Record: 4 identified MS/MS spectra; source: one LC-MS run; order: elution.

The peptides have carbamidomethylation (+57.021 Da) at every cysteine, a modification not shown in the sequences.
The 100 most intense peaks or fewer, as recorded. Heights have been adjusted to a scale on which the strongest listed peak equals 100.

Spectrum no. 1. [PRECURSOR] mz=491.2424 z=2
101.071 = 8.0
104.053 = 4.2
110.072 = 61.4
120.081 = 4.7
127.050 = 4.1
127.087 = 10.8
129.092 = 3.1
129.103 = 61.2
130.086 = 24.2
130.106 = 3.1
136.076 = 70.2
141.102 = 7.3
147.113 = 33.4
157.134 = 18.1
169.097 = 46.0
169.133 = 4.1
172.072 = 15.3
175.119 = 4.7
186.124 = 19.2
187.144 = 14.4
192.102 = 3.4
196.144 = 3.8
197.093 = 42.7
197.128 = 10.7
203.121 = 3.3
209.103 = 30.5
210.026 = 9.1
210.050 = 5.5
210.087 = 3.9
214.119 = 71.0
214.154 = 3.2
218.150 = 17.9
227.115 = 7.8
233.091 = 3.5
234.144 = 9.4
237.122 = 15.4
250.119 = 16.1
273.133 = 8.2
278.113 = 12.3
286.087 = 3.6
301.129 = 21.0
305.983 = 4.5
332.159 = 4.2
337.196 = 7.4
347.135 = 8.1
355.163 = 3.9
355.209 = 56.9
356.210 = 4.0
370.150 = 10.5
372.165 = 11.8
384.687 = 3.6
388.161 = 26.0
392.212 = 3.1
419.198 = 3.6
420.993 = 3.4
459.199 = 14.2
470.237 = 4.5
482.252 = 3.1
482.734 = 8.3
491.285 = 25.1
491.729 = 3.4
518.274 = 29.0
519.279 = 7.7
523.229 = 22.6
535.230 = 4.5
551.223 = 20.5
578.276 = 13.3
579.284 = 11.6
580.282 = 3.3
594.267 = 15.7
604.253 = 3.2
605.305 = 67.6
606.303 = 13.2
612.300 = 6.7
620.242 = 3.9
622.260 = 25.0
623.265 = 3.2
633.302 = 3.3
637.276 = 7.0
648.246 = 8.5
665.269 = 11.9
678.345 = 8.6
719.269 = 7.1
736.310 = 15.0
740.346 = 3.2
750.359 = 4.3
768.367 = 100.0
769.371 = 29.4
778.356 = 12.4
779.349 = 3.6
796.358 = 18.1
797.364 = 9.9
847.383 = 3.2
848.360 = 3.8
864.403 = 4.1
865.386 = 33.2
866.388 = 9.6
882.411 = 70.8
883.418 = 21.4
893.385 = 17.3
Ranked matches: {"VNYSYHAK": "99%"}
Fragment matches: 768.367 y6+, 214.119 b2+, 882.411 y7+, 136.076 immonium Y, 605.305 y5+, 110.072 immonium H, 129.103 y1-H2O+, 355.209 y3+, 197.093 b2-NH3+, 147.113 y1+, 865.386 y7-NH3+, 209.103 int HA, 769.371 y6+ M+1, 518.274 y4+, 388.161 int SYH, 130.086 y1-NH3+, 883.418 y7+ M+1, 301.129 int YH, 551.223 int YSYH, 186.124 a2+, 218.150 y2+, 250.119 int NY-CO, 459.199 int SYHA, 606.303 y5+ M+1, 278.113 int NY, 372.165 int YHA, 370.150 int SYH-H2O, 866.388 y7-NH3+ M+1, 482.734 p-NH3++, 273.133 int YH-CO, 519.279 y4+ M+1, 337.196 y3-H2O+, 750.359 y6-H2O+, 864.403 y7-H2O+, 356.210 y3+ M+1, 384.687 y6++, 130.106 y1-H2O+ M+1

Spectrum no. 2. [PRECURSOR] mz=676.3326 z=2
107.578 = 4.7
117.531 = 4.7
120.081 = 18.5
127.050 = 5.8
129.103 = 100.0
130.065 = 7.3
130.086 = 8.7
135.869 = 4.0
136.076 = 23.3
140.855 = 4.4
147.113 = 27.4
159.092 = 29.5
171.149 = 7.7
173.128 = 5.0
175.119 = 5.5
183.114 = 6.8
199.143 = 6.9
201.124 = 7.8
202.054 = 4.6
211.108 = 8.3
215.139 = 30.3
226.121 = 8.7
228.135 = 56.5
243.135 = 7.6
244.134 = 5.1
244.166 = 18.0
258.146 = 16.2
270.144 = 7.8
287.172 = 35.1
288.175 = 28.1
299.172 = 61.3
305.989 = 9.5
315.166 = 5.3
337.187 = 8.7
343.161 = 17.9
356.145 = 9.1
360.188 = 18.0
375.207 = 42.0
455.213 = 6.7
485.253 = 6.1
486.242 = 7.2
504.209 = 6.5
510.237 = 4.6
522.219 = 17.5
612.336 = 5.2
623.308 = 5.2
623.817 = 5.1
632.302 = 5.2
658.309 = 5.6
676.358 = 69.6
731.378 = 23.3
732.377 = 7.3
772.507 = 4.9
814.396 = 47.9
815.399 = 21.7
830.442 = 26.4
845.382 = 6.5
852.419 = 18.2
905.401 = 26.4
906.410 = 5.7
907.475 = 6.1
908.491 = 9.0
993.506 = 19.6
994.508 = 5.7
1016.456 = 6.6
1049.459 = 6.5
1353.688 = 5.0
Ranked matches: {"DDKYVVEQPMK": "99%"}
Fragment matches: 129.103 y1-H2O+, 375.207 y3+, 147.113 y1+, 830.442 y7+, 136.076 immonium Y, 731.378 y6+, 993.506 y8+, 522.219 b4+, 130.086 y1-NH3+, 732.377 y6+ M+1, 486.242 y4-NH3+, 504.209 b4-H2O+, 485.253 y4-H2O+, 994.508 y8+ M+1, 632.302 y5+

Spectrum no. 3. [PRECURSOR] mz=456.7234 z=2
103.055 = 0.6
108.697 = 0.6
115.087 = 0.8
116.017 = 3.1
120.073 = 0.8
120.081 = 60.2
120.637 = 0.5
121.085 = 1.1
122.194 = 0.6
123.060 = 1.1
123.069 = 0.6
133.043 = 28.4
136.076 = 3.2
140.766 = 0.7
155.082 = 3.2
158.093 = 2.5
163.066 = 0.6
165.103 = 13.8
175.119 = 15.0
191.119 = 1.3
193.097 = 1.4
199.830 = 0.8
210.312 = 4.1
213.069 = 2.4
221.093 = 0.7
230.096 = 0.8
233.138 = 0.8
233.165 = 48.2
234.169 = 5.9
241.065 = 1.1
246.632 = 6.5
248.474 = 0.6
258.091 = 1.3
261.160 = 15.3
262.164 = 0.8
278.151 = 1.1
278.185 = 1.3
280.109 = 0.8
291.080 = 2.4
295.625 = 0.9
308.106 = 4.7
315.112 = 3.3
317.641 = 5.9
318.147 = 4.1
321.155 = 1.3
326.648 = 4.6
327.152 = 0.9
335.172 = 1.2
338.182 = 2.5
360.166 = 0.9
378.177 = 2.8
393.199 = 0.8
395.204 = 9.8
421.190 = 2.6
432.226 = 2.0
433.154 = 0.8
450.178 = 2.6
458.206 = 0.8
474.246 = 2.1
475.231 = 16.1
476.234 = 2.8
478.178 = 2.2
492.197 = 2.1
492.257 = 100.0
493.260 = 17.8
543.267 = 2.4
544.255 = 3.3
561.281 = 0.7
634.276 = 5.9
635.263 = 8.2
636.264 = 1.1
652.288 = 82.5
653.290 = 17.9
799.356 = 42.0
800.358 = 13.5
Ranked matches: {"IFCPGYR": "99%"}
Fragment matches: 492.257 y4+, 652.288 y5+, 120.081 immonium F, 233.165 a2+, 799.356 y6+, 133.043 immonium C(cam), 653.290 y5+ M+1, 493.260 y4+ M+1, 475.231 y4-NH3+, 261.160 b2+, 175.119 y1+, 800.358 y6+ M+1, 395.204 y3+, 635.263 y5-NH3+, 246.632 y4++, 234.169 a2+ M+1, 308.106 int FC, 326.648 y5++, 318.147 int PGY, 315.112 int CPG, 155.082 int PG, 136.076 immonium Y, 378.177 y3-NH3+, 476.234 y4-NH3+ M+1, 421.190 b3+, 338.182 y2+, 158.093 y1-NH3+, 478.178 int CPGY, 474.246 y4-H2O+, 193.097 int GY-CO, 258.091 int CP, 321.155 y2-NH3+, 636.264 y5-NH3+ M+1, 121.085 immonium F M+1, 327.152 y5++ M+1, 280.109 int FC-CO, 262.164 b2+ M+1, 393.199 a3+, 230.096 int CP-CO, 221.093 int GY

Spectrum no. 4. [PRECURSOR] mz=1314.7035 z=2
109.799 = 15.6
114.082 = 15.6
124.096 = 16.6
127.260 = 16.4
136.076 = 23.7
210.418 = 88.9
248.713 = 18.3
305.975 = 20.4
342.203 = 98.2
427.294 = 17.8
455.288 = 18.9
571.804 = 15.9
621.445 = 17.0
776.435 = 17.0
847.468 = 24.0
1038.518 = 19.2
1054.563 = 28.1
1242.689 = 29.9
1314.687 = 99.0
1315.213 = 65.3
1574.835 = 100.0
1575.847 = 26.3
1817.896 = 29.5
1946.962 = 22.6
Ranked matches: {"IIDIVKENEPITSESIASSLNVTR": "90%"}
Fragment matches: 1574.835 y15+, 342.203 b3+, 1817.896 y17+, 1054.563 b9+, 1575.847 y15+ M+1, 847.468 y8+, 1946.962 y18+, 455.288 b4+, 427.294 a4+, 776.435 y7+

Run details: Organism: Clostridioides difficile 630. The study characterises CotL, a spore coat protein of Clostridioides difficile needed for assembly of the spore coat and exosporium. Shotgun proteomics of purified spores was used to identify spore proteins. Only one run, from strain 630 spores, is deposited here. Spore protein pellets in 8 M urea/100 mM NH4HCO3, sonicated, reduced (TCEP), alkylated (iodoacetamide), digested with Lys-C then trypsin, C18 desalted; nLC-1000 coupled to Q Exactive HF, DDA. Recorded for this sample: strain: 630; material: spores; extract: total spore proteins, urea 8 M. Proteolytic enzyme: trypsin. Tandem mass spectra were obtained on Q Exactive HF by means of HCD fragmentation.